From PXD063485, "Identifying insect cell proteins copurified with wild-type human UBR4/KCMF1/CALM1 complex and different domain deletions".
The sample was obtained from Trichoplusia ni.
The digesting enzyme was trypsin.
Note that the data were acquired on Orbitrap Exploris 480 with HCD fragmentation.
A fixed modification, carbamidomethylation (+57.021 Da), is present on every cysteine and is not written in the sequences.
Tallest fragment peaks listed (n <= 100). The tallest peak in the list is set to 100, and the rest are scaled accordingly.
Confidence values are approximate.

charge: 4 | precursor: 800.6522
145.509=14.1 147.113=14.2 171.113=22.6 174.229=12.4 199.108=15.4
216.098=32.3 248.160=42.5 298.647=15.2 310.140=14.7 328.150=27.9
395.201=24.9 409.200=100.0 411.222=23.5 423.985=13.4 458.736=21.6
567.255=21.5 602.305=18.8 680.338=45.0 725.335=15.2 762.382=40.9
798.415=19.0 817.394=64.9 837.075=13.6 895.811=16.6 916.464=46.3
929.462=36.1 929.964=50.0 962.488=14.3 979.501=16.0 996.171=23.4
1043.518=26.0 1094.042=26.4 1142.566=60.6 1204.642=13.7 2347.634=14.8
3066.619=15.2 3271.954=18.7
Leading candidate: SQVHDIHVPTEVFDYIDQGRNPQLYTK, probability 99%
Calculated monoisotopic mass: 3198.5734 Da | Share of listed intensity explained: 73% | Bond coverage: 14 of 26 | Species: Trichoplusia ni | Observed mass: 3198.580 Da | Order not shown by the fragments: S1-Q2, H4-D5, E11-V12, F13-D14, Y15-D17, Q18-L24
Labelled peaks:
y(1) 147.113
PT-CO internal 171.113
PT internal 199.108
b(2) 216.098
y(2) 248.160
PTE-H2O internal 310.140
PTE internal 328.150
b(7)²⁺ 409.200
y(3) 411.222
b(8)²⁺ 458.736
b(5) 567.255
b(6) 680.338
y(13)²⁺ 798.415
b(7) 817.394
b(8) 916.464
y(15)²⁺ 929.462
y(15)²⁺ isotope 929.964
y(24)³⁺ 962.488
y(17)²⁺ 1043.518
y(18)²⁺ 1094.042
y(19)²⁺ 1142.566
y(10) 1204.642